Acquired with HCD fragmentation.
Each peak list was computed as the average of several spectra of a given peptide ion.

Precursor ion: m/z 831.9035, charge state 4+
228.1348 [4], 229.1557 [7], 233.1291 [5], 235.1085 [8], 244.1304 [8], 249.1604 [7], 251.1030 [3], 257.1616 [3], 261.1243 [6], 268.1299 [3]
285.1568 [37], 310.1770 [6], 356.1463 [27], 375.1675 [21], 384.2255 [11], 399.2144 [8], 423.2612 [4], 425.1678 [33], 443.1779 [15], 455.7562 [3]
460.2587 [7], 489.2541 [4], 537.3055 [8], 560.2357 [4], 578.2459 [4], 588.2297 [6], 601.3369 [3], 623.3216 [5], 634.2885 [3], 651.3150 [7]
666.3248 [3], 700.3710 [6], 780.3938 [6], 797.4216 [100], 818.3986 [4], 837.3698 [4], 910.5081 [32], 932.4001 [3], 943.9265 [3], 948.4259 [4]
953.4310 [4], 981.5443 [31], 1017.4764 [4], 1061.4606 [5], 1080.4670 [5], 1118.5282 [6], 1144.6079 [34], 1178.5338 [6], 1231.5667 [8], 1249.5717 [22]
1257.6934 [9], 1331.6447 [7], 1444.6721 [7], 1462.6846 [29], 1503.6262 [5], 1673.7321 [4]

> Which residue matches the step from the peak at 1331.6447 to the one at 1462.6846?
The gap is 131.0399, which matches methionine (M), residue mass 131.0405.

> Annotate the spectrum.
310.1770 (y2 +YK), 423.2612 (y3 +L), 537.3055 (y4 +N), 700.3710 (y5 +Y), 797.4216 (y6 +P), 399.2144 (y6 2+), 910.5081 (y7 +L), 455.7562 (y7 2+), 981.5443 (y8 +A), 1144.6079 (y9 +Y), 1257.6934 (y10 +L), 285.1568 (b3 +NVA), 384.2255 (b4 +V), 1331.6447 (b12), 666.3248 (b12 2+), 1462.6846 (b13 +M), 268.1299 (b3-NH3), 1444.6721 (b13-H2O), 943.9265 (b17-H2O 2+), 257.1616 (a3), 228.1348 (NL internal), 233.1291 (PY-CO internal), 235.1085 (YA internal), 251.1030 (SY internal), 261.1243 (PY internal), 356.1463 (PEE internal), 375.1675 (PYN internal), 443.1779 (PEES internal), 651.3150 (PYNLY internal)

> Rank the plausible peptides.
- NVAVFDTAFHQTMPEESYLYALPYNLYK	99%

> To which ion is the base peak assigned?
The identity of the m/z 797.4216 peak is y6: the last 6 residues (PYNLYK), charge 1+.